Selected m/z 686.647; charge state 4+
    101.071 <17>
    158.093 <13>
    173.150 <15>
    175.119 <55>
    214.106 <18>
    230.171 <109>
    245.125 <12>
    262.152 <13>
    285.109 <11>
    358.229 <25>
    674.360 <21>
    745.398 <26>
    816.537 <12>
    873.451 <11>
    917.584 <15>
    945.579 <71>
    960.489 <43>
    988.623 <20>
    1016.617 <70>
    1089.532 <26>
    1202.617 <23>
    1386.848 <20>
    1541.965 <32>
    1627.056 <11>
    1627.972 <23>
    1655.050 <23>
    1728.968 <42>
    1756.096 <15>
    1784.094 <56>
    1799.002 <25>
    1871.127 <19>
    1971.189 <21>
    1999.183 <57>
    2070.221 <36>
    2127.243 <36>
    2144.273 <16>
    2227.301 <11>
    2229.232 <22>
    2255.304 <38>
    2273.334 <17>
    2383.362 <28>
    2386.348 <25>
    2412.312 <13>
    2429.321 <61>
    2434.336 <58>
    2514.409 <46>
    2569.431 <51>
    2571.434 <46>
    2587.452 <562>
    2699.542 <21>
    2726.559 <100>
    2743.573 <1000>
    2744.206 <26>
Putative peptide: [TMT6plex]-QTK[TMT6plex]EAPAK[TMT6plex]LESQAGQQVSR (0.99)
Calculated monoisotopic mass: 2742.5597 Da; Cleavages seen: 15 of 18; From protein: Tuberin (TSC2, P49815); Protein positions: 1104-1122; Protein's organism: Homo sapiens; Order not shown by the fragments: T2-K3, P6-K8
Ion assignments: 2743.573 (p) | 230.171 (tag ion) | 945.579 (b4) | 1016.617 (b5) | 1999.183 (b12) | 1784.094 (b10) | 175.119 (y1) | 960.489 (y9) | 2255.304 (b15) | 2070.221 (b13) | 2127.243 (b14) | 1541.965 (b8) | 2383.362 (b16) | 1089.532 (y10) | 745.398 (y7) | 1799.002 (y15) | 2386.348 (y18) | 358.229 (b1) | 1202.617 (y11) | 1655.050 (b9) | 674.360 (y6) | 1971.189 (a12) | 988.623 (a5) | 1871.127 (b11) | 101.071 (imm Q) | 1756.096 (a10) | 917.584 (a4) | 262.152 (y2) | 158.093 (y1-NH3) | 816.537 (b3) | 245.125 (y2-NH3) | 1627.056 (a9) | 2227.301 (a15) | 873.451 (y8)

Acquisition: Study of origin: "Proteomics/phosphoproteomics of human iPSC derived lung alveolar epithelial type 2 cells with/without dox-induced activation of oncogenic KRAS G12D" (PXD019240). organism=Homo sapiens. The sample: strain: iPSC line with NKX2-1 GFP and SFTPC tdTomato reporters; material: iPSC-derived alveolar epithelial type 2 cells; genotype: doxycycline-inducible KRAS G12D in AAVS1; extract: whole proteome; tmt mix: doxycycline vs vehicle. Proteins were proteolysed with trypsin. The instrument in this experiment was Q Exactive HF-X. Fragment m/z values are singly charged equivalents where a charge could be assigned, and as recorded otherwise.